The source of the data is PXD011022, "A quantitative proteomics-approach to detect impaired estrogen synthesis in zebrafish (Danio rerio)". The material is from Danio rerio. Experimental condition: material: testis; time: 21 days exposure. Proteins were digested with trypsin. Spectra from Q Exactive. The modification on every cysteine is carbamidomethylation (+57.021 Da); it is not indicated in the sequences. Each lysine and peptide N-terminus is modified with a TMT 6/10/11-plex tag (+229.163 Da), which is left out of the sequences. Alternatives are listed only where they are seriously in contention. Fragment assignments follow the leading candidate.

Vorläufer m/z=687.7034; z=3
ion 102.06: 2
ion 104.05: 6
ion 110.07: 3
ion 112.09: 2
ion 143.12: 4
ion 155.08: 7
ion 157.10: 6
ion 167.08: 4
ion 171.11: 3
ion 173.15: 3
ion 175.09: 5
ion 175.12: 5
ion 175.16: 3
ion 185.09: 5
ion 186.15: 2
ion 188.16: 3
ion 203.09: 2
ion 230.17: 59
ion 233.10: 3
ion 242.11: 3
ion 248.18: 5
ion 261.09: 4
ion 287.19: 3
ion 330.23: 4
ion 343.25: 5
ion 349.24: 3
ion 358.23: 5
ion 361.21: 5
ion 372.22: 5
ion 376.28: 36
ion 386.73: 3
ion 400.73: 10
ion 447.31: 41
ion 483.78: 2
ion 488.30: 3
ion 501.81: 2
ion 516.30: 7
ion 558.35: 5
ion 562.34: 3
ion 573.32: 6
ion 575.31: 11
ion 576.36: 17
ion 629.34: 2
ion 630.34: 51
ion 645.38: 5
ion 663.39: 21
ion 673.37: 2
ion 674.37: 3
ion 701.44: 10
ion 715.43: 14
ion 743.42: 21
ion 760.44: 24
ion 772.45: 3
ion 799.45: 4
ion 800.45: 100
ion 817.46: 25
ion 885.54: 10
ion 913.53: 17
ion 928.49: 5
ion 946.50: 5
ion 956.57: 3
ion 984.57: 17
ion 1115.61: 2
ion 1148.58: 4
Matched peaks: 800.45 is b8, 230.17 is whole tag, 630.34 is b6, 447.31 is y2, 376.28 is y1, 817.46 is y6, 760.44 is y5, 663.39 is y4, 743.42 is b7, 984.57 is b10, 576.36 is y3, 913.53 is b9, 715.43 is a7, 885.54 is a9, 155.08 is internal GP, 516.30 is b4, 573.32 is b5, 104.05 is imm M, 157.10 is internal PS-CO, 946.50 is y7, 185.09 is internal PS, 928.49 is y7-H2O, 558.35 is y3-H2O, 175.09 is internal AM-CO, 358.23 is b2, 645.38 is y4-H2O, 167.08 is internal PS-H2O, 799.45 is y6-H2O, 330.23 is a2, 143.12 is internal GL-CO, 261.09 is internal ME, 1148.58 is y9, 772.45 is a8, 171.11 is internal GL, 956.57 is a10, 233.10 is internal ME-CO, 488.30 is a4, 242.11 is internal GPS, 287.19 is b1, 1115.61 is b11, 102.06 is imm E, 203.09 is internal AM
Best candidate: GAGTGGLGLAMEGPSEAK (0.99)
Modifications: only the fixed ones
Chemical formula: C82[13C]8H151N21[15N]2O29S
Calculated monoisotopic mass: 2060.0978 Da
Error: -4.6 ppm
Cleavages seen: 16 of 17
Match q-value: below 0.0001
Organism: Danio rerio
Order taken from the database: G3-T4